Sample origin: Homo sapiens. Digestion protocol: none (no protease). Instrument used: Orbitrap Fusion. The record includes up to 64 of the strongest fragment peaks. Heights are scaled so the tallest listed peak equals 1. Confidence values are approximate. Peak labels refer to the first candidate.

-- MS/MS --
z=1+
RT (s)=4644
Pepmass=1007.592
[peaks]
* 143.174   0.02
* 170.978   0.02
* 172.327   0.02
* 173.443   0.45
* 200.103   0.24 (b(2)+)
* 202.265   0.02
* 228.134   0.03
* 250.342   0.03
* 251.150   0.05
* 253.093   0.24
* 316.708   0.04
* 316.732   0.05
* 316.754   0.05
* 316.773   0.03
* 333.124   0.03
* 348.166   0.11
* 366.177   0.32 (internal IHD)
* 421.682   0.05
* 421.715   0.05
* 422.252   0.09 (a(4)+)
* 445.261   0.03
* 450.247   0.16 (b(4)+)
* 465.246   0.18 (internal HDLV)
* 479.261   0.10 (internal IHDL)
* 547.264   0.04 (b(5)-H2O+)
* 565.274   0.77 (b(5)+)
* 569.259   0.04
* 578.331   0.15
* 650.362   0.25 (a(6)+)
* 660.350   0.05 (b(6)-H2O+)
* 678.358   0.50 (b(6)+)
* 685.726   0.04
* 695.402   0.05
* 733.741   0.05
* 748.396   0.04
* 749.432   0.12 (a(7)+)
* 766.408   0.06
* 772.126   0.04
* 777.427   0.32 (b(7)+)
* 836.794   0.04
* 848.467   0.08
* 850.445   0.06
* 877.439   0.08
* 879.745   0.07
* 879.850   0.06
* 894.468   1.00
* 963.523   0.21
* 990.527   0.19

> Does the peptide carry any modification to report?
None to report.

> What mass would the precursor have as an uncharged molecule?
The m/z less the proton mass (1.00728), all multiplied by 1, is 1006.585 Da.

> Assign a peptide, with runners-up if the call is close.
AQIHDLVLV
Probability correct: 0.99

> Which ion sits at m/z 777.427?
The m/z 777.427 peak is b(7)+, meaning the first 7 residues (AQIHDLV), charge 1+.